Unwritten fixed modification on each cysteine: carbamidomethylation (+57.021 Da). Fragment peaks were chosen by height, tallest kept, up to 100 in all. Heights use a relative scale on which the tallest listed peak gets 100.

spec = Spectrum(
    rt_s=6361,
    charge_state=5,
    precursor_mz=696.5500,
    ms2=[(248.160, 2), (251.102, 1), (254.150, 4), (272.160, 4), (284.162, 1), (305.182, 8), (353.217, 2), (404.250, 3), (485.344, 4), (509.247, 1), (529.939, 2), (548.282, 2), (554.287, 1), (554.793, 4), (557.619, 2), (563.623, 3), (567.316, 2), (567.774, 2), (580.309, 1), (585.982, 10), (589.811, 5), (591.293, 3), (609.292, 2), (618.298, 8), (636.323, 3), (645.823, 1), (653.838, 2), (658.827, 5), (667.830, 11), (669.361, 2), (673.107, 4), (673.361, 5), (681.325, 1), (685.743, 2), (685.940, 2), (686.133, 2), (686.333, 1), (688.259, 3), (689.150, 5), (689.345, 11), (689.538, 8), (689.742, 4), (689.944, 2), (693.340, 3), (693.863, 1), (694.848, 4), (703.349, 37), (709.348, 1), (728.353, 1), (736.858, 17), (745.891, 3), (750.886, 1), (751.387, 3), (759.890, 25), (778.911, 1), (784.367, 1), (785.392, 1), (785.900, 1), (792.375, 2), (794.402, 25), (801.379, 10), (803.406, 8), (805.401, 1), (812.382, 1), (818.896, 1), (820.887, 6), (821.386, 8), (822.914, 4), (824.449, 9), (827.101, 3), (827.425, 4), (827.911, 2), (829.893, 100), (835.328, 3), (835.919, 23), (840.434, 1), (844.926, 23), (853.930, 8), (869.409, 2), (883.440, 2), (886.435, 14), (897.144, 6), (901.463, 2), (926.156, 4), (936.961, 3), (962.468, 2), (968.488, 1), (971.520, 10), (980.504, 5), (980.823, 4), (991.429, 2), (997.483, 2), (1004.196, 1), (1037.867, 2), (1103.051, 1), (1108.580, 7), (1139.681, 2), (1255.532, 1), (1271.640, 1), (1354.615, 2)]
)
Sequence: GLSNHFQVNHTVALSTIGESNYHFGVTYVGTK picked at isotope +1 0.90
Calculated monoisotopic mass: 3476.7113 Da; Matched intensity: 68%; Taxon: Homo sapiens; Precursor neutral mass: 3477.714 Da (M+1 peak)
Annotation:
y2+	248.160
int TVA-H2O	254.150
int TVA	272.160
y5++	284.162
y3+	305.182
y4+	404.250
b5+	509.247
y10++	554.793
y5+	567.316
b10++	567.774
y16+++	591.293
b11-H2O++	609.292
b11++	618.298
y11++	636.323
b12-H2O++	658.827
b12++	667.830
y12++	693.340
b13++	703.349
y13-NH3++	728.353
y13++	736.858
b14-H2O++	750.886
b14-NH3++	751.387
b14++	759.890
b7+	784.367
y14-H2O++	792.375
b15-H2O++	794.402
y14++	801.379
b15++	803.406
y15-H2O++	820.887
y15-NH3++	821.386
y8+	824.449
y15++	829.893
b16-H2O++	844.926
b16++	853.930
b8+	883.440
y16++	886.435
b17-H2O++	901.463
y17++	936.961
y9+	971.520
b9+	997.483
y10+	1108.580
y11+	1271.640

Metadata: The sample material stems from Homo sapiens. Method used for fragmentation: HCD.